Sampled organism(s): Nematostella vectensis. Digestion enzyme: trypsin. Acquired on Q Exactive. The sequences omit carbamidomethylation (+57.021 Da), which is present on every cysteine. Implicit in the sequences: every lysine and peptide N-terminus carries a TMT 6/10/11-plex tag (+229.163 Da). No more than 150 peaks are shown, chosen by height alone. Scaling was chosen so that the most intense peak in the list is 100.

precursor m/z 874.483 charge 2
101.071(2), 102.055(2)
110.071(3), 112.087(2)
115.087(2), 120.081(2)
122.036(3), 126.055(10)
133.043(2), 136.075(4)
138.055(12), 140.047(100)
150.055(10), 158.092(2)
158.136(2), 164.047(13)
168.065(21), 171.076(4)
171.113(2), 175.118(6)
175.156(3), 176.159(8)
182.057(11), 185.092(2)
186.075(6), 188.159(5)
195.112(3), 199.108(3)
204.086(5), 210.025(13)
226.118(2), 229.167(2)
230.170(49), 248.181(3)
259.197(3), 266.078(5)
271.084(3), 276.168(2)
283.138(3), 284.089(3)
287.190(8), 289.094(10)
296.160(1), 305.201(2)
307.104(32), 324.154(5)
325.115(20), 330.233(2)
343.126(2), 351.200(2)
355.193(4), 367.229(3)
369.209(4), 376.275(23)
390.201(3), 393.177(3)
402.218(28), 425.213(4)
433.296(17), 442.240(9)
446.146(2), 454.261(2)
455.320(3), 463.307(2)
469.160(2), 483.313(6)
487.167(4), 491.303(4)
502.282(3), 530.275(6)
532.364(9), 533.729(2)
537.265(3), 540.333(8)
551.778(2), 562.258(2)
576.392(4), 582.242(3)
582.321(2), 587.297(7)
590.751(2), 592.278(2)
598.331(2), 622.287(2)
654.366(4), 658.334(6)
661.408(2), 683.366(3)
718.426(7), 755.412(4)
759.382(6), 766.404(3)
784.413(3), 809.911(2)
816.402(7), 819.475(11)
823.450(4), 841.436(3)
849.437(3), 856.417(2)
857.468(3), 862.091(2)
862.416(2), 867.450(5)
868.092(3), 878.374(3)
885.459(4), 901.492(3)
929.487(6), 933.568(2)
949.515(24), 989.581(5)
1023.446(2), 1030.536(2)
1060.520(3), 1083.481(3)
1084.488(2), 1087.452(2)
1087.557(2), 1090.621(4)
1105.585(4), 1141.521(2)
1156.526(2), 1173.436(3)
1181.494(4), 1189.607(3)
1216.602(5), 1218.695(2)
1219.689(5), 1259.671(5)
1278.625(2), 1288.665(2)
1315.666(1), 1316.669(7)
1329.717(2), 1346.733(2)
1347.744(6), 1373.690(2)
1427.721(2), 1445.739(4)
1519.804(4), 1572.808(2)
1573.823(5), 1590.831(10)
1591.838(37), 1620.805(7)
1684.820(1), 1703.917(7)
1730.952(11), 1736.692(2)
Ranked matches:
- GDQGATGITGEVGK: 0.99
Monoisotopic mass: 1746.9518 Da | Source protein: Fibrillar collagen NC1 domain-containing protein (NEMVEDRAFT_v1g240903, A7RV65) | Species: Nematostella vectensis
Assigned peaks: intact tag (230.17) | b2+ (402.22) | y1+ (376.28) | y2+ (433.30) | y6+ (819.48) | y3+ (532.36) | b1+ (287.19) | b7+ (816.40) | y5+ (718.43) | b4+ (587.30) | b5+ (658.33) | b8+ (929.49) | b3+ (530.28) | b6+ (759.38) | b11+ (1216.60) | y8+ (989.58) | y9+ (1090.62) | a8+ (901.49) | a1+ (259.20) | a3+ (502.28) | y12+ (1346.73) | b9+ (1030.54) | immonium Q (101.07) | y11+ (1218.70) | b10+ (1087.56) | y12-NH3+ (1329.72) | y4+ (661.41) | immonium E (102.06) | b12+ (1315.67)